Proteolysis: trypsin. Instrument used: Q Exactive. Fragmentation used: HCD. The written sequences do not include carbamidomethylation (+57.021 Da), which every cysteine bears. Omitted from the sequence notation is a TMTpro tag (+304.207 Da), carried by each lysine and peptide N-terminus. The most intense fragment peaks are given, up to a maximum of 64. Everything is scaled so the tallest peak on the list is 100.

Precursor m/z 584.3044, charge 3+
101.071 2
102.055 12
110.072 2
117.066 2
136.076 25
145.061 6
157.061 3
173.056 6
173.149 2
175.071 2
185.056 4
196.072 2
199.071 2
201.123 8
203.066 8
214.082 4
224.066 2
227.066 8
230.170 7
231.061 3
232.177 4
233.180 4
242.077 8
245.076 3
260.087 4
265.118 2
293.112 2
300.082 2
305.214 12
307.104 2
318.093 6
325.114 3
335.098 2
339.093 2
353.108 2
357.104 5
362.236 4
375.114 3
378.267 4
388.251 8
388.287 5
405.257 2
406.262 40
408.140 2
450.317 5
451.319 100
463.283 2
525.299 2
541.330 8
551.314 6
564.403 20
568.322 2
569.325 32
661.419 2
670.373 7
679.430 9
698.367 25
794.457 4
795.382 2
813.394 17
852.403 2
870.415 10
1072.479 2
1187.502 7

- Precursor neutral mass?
  Computed: 1749.891 Da. Method: (m/z − 1.00728) × 3.

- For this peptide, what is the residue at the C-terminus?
  That is lysine (K).

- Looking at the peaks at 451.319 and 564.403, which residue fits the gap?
  For a gap of 113.084, the match is leucine or isoleucine (L/I), with residue mass 113.084.

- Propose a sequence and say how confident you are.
  TYEDGSDDLK, probability 0.99

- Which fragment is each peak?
  451.319 y1; 564.403 y2; 679.430 y3; 794.457 y4; 406.262 b1; 569.325 b2; 698.367 b3; 813.394 b4; 870.415 b5; 1072.479 b7; 1187.502 b8; 661.419 y3-H2O; 551.314 b2-H2O; 795.382 b4-H2O; 852.403 b5-H2O; 378.267 a1; 541.330 a2; 670.373 a3; 117.066 int. GS-CO; 145.061 int. GS; 173.056 int. DG; 175.071 int. SD-CO; 185.056 int. SD-H2O; 203.066 int. SD; 227.066 int. ED-H2O; 231.061 int. DD; 242.077 int. DGS-H2O; 245.076 int. ED; 260.087 int. DGS; 265.118 int. YE-CO; 293.112 int. YE; 300.082 int. SDD-H2O; 318.093 int. SDD; 375.114 int. DGSD; 408.140 int. YED; 102.055 immonium E; 136.076 immonium Y; 305.214 cleaved tag

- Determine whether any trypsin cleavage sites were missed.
  Count: 0.

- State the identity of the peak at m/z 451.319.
  The peak at m/z 451.319 comes from y1, that is, the last residue (K), charge 1+.